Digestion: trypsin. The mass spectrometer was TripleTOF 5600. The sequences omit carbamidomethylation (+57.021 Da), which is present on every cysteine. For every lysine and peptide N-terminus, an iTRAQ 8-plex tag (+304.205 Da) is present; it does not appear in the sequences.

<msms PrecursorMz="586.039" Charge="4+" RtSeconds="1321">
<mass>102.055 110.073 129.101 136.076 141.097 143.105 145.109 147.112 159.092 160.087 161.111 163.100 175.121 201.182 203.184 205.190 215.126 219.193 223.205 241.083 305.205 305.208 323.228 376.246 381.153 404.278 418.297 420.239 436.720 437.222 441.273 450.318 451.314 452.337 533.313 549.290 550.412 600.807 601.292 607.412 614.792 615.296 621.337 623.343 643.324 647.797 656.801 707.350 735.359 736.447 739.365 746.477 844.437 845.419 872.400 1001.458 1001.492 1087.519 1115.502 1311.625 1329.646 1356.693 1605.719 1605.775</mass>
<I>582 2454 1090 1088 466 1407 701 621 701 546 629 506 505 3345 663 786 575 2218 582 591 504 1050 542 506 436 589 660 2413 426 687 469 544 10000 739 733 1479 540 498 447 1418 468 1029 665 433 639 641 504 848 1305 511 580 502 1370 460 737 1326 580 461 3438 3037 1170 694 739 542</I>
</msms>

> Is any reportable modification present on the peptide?
None to report.

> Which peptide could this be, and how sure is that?
DEWHENLTFEEGVK [high, 99%]

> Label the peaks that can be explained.
102.055  imm E
110.073  imm H
159.092  imm W
381.153  internal HEN
420.239  b1+
436.720  b4++
451.314  y1+
549.290  b2+
607.412  y3+
614.792  b7++
656.801  b8-NH3++
735.359  b3+
736.447  y4+
1001.458  b5+
1115.502  b6+
1311.625  b8-H2O+
1329.646  b8+
1605.775  b10+